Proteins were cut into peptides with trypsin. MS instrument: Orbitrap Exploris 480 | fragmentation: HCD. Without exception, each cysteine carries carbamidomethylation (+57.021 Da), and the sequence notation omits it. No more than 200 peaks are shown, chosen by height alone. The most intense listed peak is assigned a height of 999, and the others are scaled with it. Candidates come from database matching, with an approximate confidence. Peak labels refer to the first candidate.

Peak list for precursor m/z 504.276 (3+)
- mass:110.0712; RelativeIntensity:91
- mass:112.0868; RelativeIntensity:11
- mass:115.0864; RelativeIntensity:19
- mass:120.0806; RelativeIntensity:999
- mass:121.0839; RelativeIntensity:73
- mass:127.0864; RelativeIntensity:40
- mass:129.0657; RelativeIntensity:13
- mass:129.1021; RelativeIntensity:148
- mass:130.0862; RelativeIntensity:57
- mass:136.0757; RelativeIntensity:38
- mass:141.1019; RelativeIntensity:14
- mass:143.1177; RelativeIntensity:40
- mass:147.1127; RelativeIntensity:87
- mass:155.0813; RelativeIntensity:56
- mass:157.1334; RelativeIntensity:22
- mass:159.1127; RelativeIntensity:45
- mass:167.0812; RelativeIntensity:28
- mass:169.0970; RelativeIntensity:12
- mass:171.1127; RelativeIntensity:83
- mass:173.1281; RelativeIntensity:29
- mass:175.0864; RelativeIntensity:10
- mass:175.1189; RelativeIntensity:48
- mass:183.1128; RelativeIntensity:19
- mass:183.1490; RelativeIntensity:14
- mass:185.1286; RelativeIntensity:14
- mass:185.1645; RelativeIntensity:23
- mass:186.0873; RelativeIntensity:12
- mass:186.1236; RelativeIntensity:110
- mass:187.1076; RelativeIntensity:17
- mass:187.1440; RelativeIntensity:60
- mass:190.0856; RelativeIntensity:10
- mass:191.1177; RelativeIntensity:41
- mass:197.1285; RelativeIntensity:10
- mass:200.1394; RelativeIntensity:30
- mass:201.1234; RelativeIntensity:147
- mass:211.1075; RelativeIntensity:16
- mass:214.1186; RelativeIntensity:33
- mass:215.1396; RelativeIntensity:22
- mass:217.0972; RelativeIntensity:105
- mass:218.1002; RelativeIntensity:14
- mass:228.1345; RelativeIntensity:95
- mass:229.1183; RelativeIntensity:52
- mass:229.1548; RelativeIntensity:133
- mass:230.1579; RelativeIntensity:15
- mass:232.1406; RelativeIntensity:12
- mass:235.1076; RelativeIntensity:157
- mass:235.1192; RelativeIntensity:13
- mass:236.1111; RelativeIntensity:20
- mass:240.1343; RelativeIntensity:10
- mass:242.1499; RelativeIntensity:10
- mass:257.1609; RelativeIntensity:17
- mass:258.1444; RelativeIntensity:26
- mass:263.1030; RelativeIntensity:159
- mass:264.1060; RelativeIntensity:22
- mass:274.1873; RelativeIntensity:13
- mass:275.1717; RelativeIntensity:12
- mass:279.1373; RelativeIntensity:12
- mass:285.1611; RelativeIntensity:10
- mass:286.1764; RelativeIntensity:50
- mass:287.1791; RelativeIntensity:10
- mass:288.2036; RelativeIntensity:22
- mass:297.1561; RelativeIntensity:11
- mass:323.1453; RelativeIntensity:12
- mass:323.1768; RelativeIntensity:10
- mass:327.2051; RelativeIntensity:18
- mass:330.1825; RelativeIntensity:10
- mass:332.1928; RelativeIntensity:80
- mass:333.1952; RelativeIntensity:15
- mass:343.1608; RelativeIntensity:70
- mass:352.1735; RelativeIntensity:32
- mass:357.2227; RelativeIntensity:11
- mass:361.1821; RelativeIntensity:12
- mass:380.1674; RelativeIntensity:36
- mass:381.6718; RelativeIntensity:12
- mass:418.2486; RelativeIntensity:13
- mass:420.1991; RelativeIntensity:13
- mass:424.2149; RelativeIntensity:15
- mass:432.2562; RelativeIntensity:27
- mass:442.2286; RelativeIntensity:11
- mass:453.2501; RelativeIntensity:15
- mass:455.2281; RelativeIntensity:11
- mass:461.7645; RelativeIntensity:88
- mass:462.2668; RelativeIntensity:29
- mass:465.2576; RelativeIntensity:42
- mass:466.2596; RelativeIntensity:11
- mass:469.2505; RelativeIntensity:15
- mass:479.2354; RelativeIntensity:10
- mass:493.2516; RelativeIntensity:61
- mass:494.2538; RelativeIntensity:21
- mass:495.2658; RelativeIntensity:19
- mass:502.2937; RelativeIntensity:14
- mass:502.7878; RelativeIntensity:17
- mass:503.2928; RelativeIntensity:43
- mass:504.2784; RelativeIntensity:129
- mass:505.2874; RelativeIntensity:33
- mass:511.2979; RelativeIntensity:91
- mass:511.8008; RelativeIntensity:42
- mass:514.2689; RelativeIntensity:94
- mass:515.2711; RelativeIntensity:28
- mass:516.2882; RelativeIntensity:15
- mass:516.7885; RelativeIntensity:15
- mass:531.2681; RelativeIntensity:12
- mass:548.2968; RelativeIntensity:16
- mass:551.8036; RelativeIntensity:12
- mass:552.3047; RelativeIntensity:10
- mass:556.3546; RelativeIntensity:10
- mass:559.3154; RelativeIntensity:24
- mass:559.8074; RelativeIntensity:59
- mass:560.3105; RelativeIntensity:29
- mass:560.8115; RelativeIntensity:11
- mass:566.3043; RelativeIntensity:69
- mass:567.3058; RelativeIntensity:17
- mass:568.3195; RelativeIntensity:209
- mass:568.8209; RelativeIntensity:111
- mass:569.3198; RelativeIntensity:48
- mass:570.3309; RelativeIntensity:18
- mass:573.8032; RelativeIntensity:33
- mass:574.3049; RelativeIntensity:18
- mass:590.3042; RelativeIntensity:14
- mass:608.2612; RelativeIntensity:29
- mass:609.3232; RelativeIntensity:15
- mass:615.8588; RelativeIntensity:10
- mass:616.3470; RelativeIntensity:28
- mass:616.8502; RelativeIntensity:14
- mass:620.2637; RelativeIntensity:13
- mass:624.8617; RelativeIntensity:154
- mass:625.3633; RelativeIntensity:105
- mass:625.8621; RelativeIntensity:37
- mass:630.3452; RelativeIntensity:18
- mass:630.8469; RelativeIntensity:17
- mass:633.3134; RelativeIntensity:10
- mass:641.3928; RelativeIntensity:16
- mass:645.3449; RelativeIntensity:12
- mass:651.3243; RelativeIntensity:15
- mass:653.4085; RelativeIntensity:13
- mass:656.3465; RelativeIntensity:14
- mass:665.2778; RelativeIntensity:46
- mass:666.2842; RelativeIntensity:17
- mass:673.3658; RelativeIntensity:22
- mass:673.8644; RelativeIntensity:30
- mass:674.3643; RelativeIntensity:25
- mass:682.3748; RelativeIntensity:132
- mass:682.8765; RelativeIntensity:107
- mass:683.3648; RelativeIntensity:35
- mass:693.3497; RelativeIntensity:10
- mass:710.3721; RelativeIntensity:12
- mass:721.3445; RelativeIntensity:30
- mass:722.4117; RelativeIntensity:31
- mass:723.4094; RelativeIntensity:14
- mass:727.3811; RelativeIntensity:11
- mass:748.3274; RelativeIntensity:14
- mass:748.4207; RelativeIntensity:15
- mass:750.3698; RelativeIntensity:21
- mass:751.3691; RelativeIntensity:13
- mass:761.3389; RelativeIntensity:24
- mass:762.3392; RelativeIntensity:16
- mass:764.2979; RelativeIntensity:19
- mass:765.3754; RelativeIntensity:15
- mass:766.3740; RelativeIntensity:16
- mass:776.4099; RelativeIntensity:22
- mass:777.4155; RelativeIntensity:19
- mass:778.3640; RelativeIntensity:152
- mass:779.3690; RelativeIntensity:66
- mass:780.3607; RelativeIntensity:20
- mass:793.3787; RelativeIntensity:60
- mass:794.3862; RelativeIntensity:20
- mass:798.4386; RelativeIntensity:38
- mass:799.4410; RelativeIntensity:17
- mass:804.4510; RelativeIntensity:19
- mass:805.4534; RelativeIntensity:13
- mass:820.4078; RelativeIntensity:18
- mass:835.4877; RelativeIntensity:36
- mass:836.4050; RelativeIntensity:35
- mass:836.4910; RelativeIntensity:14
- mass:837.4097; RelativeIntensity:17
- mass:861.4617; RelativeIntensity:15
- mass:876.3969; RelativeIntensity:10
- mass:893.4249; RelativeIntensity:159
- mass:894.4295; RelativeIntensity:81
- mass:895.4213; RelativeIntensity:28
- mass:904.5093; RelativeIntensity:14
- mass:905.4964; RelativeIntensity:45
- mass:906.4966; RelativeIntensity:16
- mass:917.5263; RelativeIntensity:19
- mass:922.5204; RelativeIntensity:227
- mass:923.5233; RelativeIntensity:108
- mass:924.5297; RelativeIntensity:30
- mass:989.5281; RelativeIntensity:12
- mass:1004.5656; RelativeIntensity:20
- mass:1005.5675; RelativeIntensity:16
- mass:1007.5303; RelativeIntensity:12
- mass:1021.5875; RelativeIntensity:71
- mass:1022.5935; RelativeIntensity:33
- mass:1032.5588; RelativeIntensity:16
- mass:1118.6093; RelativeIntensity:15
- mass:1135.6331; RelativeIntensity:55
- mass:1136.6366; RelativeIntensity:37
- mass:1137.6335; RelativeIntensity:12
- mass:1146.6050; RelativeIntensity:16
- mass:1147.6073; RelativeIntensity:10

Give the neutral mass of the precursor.
1509.806 Da, the result of (m/z minus 1.00728) times 3.

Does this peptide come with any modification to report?
No, none.

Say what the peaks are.
147.1127 y1, 275.1717 y2, 332.1928 y3, 469.2505 y4, 566.3043 y5, 722.4117 y6, 835.4877 y7, 418.2486 y7++, 922.5204 y8, 461.7645 y8++, 1021.5875 y9, 511.2979 y9++, 1135.6331 y10, 568.3195 y10++, 624.8617 y11++, 682.3748 y12++, 263.1030 b2, 129.1021 y1-H2O, 130.0862 y1-NH3, 257.1609 y2-H2O, 258.1444 y2-NH3, 904.5093 y8-H2O, 905.4964 y8-NH3, 453.2501 y8-NH3++, 1004.5656 y9-NH3, 502.2937 y9-H2O++, 1118.6093 y10-NH3, 559.3154 y10-H2O++, 559.8074 y10-NH3++, 615.8588 y11-H2O++, 616.3470 y11-NH3++, 673.3658 y12-H2O++, 235.1076 a2, 504.2784 parent+++, 159.1127 internal-VS-CO, 169.0970 internal-VS-H2O, 173.1281 internal-SL-CO, 183.1128 internal-SL-H2O, 186.0873 internal-GQ, 186.1236 internal-NV-CO, 187.1076 internal-VS, 200.1394 internal-IN-CO, 201.1234 internal-SL, 214.1186 internal-NV, 228.1345 internal-IN, 229.1183 internal-DI, 235.1192 internal-PH, 323.1453 internal-HGQ, 327.2051 internal-INV, 343.1608 internal-DIN, 357.2227 internal-SLR, 420.1991 internal-PHGQ, 442.2286 internal-DINV, 110.0712 Imm-H, 112.0868 Imm-R-NH3, 120.0806 Imm-F, 121.0839 Imm-F isotope, 236.1111 a2 isotope, 264.1060 b2 isotope, 333.1952 y3 isotope, 462.2668 y8++ isotope, 511.8008 y9++ isotope, 560.3105 y10-NH3++ isotope, 560.8115 y10-NH3++ 2nd isotope, 567.3058 y5 isotope, 568.8209 y10++ isotope, 569.3198 y10++ 2nd isotope, 616.8502 y11-NH3++ isotope, 625.3633 y11++ isotope, 625.8621 y11++ 2nd isotope, 673.8644 y12-H2O++ isotope, 674.3643 y12-H2O++ 2nd isotope, 682.8765 y12++ isotope, 723.4094 y6 isotope, 836.4910 y7 isotope, 906.4966 y8-NH3 isotope, 923.5233 y8 isotope, 924.5297 y8 2nd isotope, 1005.5675 y9-NH3 isotope, 1022.5935 y9 isotope, 1136.6366 y10 isotope, 1137.6335 y10 2nd isotope

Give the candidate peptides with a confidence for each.
1. FDINVSLRPHGQK 99%